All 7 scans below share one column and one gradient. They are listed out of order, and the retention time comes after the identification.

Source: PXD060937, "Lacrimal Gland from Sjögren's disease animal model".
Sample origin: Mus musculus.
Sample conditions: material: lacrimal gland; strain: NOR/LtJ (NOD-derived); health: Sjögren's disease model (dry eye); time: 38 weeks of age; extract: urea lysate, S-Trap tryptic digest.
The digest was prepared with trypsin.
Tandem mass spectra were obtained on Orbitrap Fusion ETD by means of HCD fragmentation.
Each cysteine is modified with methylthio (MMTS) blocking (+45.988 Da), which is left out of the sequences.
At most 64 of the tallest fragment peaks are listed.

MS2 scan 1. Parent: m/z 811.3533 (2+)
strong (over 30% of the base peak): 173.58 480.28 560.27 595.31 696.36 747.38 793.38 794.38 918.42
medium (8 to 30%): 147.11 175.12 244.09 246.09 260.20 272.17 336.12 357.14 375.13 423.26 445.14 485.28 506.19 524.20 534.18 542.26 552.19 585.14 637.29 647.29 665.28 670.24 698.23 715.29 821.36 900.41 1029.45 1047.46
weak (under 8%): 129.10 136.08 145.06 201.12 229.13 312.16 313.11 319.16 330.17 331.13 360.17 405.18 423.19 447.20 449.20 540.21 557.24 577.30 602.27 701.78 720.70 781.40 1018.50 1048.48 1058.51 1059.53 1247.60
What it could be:
* MNESLEPSSSPGSN(+0.98)GK, highly likely
What each peak is:
918.42: y10
560.27: y6
246.09: b2
647.29: y7
1047.46: y11
147.11: y1
900.41: y10-H2O
542.26: y6-H2O
357.14: internal PGSN(+0.98)
1029.45: y11-H2O
821.36: y9
375.13: b3
445.14: b4-NH3
331.13: internal NES
313.11: internal NES-H2O
330.17: internal ESL
129.10: y1-H2O
319.16: y3
557.24: b5-H2O
312.16: internal ESL-H2O
Retention time: 34.5 min

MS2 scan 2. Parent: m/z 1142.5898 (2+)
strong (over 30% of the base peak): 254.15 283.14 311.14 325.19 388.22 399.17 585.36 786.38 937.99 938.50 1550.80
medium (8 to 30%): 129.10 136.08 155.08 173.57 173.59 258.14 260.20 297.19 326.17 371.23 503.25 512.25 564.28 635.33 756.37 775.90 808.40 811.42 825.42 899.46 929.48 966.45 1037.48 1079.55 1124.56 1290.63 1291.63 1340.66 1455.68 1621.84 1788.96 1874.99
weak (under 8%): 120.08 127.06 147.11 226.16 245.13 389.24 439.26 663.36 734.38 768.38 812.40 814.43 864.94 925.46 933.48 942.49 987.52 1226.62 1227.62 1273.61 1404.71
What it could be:
* FYVPGVAPINFHQNDPVEIK, almost certain
What each peak is:
938.50: y17++ isotope
311.14: b2
937.99: y17++
585.36: y5
283.14: a2
1550.80: y13
254.15: internal VPG
325.19: internal PIN
775.90: y13++
1079.55: y9
1874.99: y17
811.42: y14++
1621.84: y14
260.20: y2
371.23: y3-H2O
1340.66: y11
929.48: y17-NH3++
129.10: y1-H2O
564.28: b5
326.17: internal PVE
136.08: imm(Y)
120.08: imm(F)
389.24: y3
147.11: y1
734.38: b7
1227.62: y10 isotope
439.26: internal PVEI
987.52: y18++
1226.62: y10
814.43: y7
663.36: b6
925.46: y8-NH3
942.49: y8
Retention time: 69.7 min

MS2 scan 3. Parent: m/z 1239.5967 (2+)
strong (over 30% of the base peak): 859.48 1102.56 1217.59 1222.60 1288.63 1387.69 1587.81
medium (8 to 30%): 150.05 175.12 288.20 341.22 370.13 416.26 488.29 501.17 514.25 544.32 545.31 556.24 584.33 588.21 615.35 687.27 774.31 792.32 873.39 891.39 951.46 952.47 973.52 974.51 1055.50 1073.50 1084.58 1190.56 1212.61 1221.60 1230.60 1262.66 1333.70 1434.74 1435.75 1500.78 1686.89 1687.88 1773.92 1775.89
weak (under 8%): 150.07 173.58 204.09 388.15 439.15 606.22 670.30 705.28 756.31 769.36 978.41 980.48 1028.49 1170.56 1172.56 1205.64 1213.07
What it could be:
* VSN(+0.98)GAGSMSVSLVADENPFAQGALR, highly likely
What each peak is:
1288.63: y12
859.48: y8
1587.81: y15
1387.69: y13
1217.59: y11
1102.56: y10
973.52: y9
175.12: y1
416.26: y4
1500.78: y14
774.31: b9-H2O
1773.92: y17
615.35: y6
544.32: y5
1687.88: y16 isotope
873.39: b10-H2O
891.39: b10
288.20: y2
1686.89: y16
1073.50: b12-H2O
687.27: b8-H2O
792.32: b9
556.24: b7-H2O
1190.56: b13
1230.60: precursor-H2O++
1172.56: b13-H2O
705.28: b8
978.41: b11
Retention time: 81.0 min

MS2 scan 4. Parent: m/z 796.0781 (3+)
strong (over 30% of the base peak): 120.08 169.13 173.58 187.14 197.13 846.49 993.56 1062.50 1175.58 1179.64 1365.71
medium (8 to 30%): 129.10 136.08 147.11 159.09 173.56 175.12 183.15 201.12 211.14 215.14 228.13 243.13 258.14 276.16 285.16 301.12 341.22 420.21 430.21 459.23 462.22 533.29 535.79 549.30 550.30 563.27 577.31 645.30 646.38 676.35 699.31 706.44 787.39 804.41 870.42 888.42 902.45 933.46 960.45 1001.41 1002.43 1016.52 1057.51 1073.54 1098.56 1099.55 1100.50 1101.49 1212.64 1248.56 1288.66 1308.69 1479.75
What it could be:
* PVFDWKDPLILEEQLTADEK, almost certain
What each peak is:
1062.50: y9
169.13: a2
1175.58: y10
120.08: imm(F)
197.13: b2
563.27: y5
933.46: y8
129.10: y1-H2O
676.35: y6
1098.56: b9
888.42: b7
787.39: y7-NH3
159.09: imm(W)
459.23: b4
147.11: y1
804.41: y7
276.16: y2
1288.66: y11
258.14: y2-H2O
645.30: b5
462.22: y4
430.21: internal DWK
870.42: b7-H2O
Retention time: 87.8 min

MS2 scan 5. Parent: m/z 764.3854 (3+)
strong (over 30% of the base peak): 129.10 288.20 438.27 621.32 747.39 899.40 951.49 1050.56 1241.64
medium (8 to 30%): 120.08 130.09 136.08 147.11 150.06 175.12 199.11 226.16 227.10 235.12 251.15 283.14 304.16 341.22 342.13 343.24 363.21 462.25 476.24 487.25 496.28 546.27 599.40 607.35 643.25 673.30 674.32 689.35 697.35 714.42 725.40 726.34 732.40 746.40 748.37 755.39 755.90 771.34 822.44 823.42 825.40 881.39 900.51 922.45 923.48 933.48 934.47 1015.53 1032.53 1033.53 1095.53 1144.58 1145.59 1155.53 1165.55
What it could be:
* KPHLMSQEVPEDWDKQPVK, almost certain
What each peak is:
1241.64: y10
951.49: b8
621.32: y10++
1050.56: b9
129.10: y1-H2O
147.11: y1
476.24: b8++
226.16: b2
1015.53: y8
343.24: y3
822.44: b7
342.13: internal PED
599.40: y5
643.25: internal PEDWD
130.09: y1-NH3
1033.53: b9-NH3
900.51: y7
714.42: y6
251.15: internal HL
934.47: b8-NH3
227.10: internal PE
607.35: b5
199.11: internal PE-CO
933.48: b8-H2O
689.35: y17+++
363.21: b3
1144.58: y9
1032.53: b9-H2O
Retention time: 44.1 min

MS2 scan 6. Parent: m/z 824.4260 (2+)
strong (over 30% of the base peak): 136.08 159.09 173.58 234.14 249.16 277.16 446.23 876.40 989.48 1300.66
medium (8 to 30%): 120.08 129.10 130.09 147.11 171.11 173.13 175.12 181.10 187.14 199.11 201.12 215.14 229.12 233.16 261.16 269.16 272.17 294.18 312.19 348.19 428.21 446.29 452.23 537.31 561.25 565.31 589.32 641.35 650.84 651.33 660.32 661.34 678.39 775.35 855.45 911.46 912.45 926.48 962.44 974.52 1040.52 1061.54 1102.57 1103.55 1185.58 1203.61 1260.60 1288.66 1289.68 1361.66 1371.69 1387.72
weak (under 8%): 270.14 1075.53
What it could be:
* YLAPTILTDVDPN(+0.98)SK, almost certain
What each peak is:
446.23: y4
249.16: a2
277.16: b2
136.08: imm(Y)
1300.66: y12
876.40: y8
989.48: y9
234.14: y2
187.14: internal TI-CO
1203.61: y11
147.11: y1
129.10: y1-H2O
215.14: internal TI
312.19: internal PTI
1102.57: y10
294.18: internal PTI-H2O
651.33: y12++ isotope
775.35: y7
561.25: y5
199.11: internal PT
650.84: y12++
1371.69: y13
641.35: internal PTILTD
428.21: y4-H2O
660.32: y6
348.19: b3
171.11: internal PT-CO
181.10: internal PT-H2O
130.09: y1-NH3
270.14: internal APT
Retention time: 67.1 min

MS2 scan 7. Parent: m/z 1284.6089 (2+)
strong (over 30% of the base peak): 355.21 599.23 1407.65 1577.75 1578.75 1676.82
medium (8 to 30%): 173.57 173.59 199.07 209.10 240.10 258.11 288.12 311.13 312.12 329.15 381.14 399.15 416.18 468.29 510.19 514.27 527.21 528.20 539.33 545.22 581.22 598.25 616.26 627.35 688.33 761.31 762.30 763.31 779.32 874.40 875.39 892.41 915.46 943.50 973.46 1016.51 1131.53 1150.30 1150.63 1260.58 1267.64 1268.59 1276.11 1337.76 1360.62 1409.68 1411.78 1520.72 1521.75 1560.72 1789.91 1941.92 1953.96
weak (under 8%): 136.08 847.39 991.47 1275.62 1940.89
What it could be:
* QEASEAYLVGLFEDTNLCAIHAK, almost certain
What each peak is:
1578.75: y14 isotope
1577.75: y14
599.23: b6-NH3
1407.65: y12
1676.82: y15
355.21: y3
762.30: b7-NH3
1260.58: y11
892.41: b8
1131.53: y10
1789.91: y16
258.11: b2
1016.51: y9
616.26: b6
779.32: b7
688.33: y6
1276.11: precursor-NH3++
761.31: b7-H2O
528.20: b5-NH3
527.21: b5-H2O
329.15: b3
288.12: internal EAS
875.39: b8-NH3
399.15: b4-NH3
598.25: b6-H2O
1520.72: y13
468.29: y4
539.33: y5
874.40: b8-H2O
209.10: internal HA
973.46: b9-H2O
312.12: b3-NH3
915.46: y8
1560.72: y14-NH3
416.18: b4
240.10: b2-H2O
545.22: b5
311.13: b3-H2O
991.47: b9
1275.62: precursor-H2O++
136.08: imm(Y)
Retention time: 92.6 min